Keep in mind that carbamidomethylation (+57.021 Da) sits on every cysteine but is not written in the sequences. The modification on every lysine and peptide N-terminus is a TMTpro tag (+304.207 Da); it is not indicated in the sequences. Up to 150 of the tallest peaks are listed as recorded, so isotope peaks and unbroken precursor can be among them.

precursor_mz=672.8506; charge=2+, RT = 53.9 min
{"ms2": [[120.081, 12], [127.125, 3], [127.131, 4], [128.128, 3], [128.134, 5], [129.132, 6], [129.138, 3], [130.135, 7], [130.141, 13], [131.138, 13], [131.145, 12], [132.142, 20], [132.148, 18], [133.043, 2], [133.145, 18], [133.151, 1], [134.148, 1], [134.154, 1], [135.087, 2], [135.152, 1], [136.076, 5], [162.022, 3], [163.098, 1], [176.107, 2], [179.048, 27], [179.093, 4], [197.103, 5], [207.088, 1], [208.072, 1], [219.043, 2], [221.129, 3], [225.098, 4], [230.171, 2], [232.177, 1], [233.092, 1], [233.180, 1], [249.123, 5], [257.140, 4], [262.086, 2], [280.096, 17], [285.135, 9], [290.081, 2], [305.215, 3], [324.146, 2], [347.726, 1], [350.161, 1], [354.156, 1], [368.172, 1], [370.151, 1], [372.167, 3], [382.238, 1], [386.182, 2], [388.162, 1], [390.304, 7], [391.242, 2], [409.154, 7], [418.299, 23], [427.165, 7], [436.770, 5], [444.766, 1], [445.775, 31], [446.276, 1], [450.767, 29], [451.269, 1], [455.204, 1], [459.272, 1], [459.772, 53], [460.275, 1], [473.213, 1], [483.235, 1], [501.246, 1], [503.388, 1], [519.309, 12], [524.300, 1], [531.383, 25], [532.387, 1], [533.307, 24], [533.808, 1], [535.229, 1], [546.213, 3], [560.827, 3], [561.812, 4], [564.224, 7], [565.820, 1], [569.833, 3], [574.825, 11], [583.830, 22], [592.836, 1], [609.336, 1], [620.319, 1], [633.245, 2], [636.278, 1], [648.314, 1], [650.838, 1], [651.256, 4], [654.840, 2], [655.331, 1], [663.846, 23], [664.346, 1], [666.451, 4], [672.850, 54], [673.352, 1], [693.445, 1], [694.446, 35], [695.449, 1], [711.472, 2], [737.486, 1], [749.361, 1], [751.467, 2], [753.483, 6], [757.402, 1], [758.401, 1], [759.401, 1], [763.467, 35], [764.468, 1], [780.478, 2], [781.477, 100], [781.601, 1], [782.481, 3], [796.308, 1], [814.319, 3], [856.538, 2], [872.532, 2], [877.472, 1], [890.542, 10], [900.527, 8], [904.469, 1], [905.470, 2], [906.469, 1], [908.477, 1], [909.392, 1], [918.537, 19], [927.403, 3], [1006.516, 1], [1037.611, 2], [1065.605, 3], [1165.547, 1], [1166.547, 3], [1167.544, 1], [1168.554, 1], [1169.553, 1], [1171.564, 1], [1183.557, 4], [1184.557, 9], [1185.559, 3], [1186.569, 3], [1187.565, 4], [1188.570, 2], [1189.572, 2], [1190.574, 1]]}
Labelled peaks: 120.081 -> imm(F), 127.125 -> tag reporter, 127.131 -> tag reporter, 128.128 -> tag reporter, 128.134 -> tag reporter, 129.132 -> tag reporter, 129.138 -> tag reporter, 130.135 -> tag reporter, 130.141 -> tag reporter, 131.138 -> tag reporter, 131.145 -> tag reporter, 132.142 -> tag reporter, 132.148 -> tag reporter, 133.043 -> imm(C(cam)), 133.145 -> tag reporter, 133.151 -> tag reporter, 134.148 -> tag reporter, 134.154 -> tag reporter, 135.152 -> tag reporter, 136.076 -> imm(Y), 179.048 -> y1, 197.103 -> internal SH-CO, 207.088 -> internal SH-H2O, 221.129 -> internal FT-CO, 225.098 -> internal SH, 249.123 -> internal FT, 257.140 -> internal HF-CO, 262.086 -> y2-H2O, 280.096 -> y2, 285.135 -> internal HF, 305.215 -> cleaved tag, 354.156 -> internal SHF-H2O, 368.172 -> internal HFT-H2O, 370.151 -> internal YSH-H2O, 372.167 -> internal SHF, 386.182 -> internal HFT, 388.162 -> internal YSH, 390.304 -> a1, 409.154 -> y3-H2O, 418.299 -> b1, 427.165 -> y3, 450.767 -> b5-H2O^2+, 451.269 -> b5-H2O^2+ iso1, 455.204 -> y7-H2O^2+, 459.772 -> b5^2+, 460.275 -> b5^2+ iso1, 473.213 -> internal SHFT, 501.246 -> internal IYSH, 503.388 -> a2, 524.300 -> b6-H2O^2+, 531.383 -> b2, 532.387 -> b2 iso1, 533.307 -> b6^2+, 533.808 -> b6^2+ iso1, 535.229 -> internal YSHF, 546.213 -> y4-H2O, 564.224 -> y4, 574.825 -> b7-H2O^2+, 583.830 -> b7^2+, 633.245 -> y5-H2O, 651.256 -> y5, 663.846 -> p-H2O^2+, 664.346 -> p-H2O^2+ iso1, 666.451 -> a3, 672.850 -> p^2+, 673.352 -> p^2+ iso1, 694.446 -> b3, 695.449 -> b3 iso1, 753.483 -> a4, 763.467 -> b4-H2O, 764.468 -> b4-H2O iso1, 781.477 -> b4, 782.481 -> b4 iso1, 796.308 -> y6-H2O, 814.319 -> y6, 890.542 -> a5, 900.527 -> b5-H2O, 909.392 -> y7-H2O, 918.537 -> b5, 927.403 -> y7, 1037.611 -> a6, 1065.605 -> b6
Matches:
- IIYSHFTC | 0.99
Modifications: only the fixed ones; Molecular formula: C56[13C]7H94N12[15N]2O16S; Mass error: -0.1 ppm; Share of listed intensity explained: 84%; Cleavages seen: 7 of 7; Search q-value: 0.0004; Observed mass: 1343.687 Da; Order not fixed by the main ion series: none

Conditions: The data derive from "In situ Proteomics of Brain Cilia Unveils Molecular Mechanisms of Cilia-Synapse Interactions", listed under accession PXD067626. Sample: Mus musculus. The sample: extract: streptavidin-enriched biotinylated proteins; fraction: fraction 8. Proteolytic enzyme: trypsin. Frag. method: HCD.